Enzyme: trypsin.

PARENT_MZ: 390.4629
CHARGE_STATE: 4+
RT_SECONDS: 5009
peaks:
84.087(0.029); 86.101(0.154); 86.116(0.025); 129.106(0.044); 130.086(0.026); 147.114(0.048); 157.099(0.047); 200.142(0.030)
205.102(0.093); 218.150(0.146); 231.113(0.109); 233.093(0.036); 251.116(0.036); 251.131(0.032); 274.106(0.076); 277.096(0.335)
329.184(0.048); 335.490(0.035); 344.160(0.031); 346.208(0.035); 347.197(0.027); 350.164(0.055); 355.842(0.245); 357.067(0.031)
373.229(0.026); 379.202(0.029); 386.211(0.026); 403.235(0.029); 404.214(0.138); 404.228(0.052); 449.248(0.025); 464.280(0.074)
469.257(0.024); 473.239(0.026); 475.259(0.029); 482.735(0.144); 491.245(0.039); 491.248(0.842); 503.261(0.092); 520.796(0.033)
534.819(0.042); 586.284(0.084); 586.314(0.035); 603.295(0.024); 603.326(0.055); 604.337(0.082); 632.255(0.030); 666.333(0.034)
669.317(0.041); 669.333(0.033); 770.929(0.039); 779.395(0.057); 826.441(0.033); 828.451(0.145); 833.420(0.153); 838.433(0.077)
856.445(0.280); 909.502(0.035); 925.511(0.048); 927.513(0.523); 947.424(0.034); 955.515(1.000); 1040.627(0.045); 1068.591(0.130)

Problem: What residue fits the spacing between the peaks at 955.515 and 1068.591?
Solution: Difference 113.076, in line with leucine or isoleucine (L/I) (residue mass 113.084).

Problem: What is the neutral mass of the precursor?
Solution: The value is 1557.822 Da, the product of (m/z − 1.00728) and 4.

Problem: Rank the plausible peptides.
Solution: (+57.02)-RTNRPSSVISGEAK (fairly high, 85%)

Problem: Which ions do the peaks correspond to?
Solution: y1 at 147.114, y2 at 218.150, y3 at 347.197, y4 at 404.214, y5 at 491.245, y6 at 604.337, y13+++ at 449.248, b7 at 856.445, b8 at 955.515, b9 at 1068.591, y1-NH3 at 130.086, y2-H2O at 200.142, y3-H2O at 329.184, y5-H2O at 473.239, y6-H2O at 586.314, b7-H2O at 838.433, b8-H2O++ at 469.257, a7 at 828.451, a8 at 927.513, parent-NH3++++ at 386.211, int(SGE) at 274.106

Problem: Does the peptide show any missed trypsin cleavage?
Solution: 1 missed, following R1.